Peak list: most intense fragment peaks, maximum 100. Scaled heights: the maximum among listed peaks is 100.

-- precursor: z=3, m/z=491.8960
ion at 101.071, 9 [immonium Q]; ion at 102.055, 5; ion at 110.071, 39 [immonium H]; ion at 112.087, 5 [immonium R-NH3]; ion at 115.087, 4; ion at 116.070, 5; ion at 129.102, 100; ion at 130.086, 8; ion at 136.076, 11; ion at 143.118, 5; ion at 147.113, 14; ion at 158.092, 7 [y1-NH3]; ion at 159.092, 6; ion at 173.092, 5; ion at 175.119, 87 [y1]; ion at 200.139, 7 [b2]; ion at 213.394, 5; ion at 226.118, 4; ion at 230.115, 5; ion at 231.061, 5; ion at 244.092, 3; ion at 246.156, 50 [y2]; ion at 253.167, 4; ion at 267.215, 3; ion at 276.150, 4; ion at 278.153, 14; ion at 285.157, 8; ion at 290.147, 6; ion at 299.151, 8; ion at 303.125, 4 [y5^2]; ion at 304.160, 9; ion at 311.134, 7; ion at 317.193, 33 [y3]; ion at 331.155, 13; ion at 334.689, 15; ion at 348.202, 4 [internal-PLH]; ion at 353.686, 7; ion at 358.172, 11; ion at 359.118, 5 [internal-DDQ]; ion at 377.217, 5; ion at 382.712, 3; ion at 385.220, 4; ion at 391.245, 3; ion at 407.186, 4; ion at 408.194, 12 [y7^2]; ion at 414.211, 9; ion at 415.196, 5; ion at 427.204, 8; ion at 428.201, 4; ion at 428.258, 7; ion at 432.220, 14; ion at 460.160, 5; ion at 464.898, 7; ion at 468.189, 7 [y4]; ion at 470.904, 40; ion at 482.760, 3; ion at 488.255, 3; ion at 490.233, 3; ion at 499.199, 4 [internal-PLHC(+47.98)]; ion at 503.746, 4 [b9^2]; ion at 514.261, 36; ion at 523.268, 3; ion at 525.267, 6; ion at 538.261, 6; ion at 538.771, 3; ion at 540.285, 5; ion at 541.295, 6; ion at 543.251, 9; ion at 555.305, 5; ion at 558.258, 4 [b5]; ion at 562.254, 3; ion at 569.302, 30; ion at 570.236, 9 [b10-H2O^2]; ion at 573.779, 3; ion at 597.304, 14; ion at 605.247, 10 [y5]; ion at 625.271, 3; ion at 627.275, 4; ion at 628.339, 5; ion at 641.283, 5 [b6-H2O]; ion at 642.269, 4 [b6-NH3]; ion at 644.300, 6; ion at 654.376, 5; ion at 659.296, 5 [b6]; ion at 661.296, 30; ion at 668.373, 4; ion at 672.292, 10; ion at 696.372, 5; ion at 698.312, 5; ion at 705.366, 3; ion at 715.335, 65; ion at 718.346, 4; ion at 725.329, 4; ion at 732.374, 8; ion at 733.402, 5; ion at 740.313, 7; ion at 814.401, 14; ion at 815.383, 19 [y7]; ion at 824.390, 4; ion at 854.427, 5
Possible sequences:
* AKDDQTPLHC(+47.98)AAR | probable
Precursor mass error: -1.1 ppm
Intensity explained: 31%
Backbone bonds with an ion: 8 of 12
Source protein: Ankyrin-1 (Ank1, Q02357)
Location: 463-475
Taxon: Mus musculus
Measured neutral mass: 1472.666 Da
Order taken from the database: A1-K2, D3-Q5, P7-L8

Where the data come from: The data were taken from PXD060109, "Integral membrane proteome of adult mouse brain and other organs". The specimen is from Mus musculus. Label-free quantitative proteomics of integral membrane fractions from brain and other organs of adult wild-type mice, used to compare the abundance of calcium transport systems (PMCA, NCX, SERCA) across tissues. There is one run per tissue. Conditions of this sample: genotype: wild type; material: heart; extract: integral membrane fraction (carbonate-extracted); time: adult. Protease used: trypsin.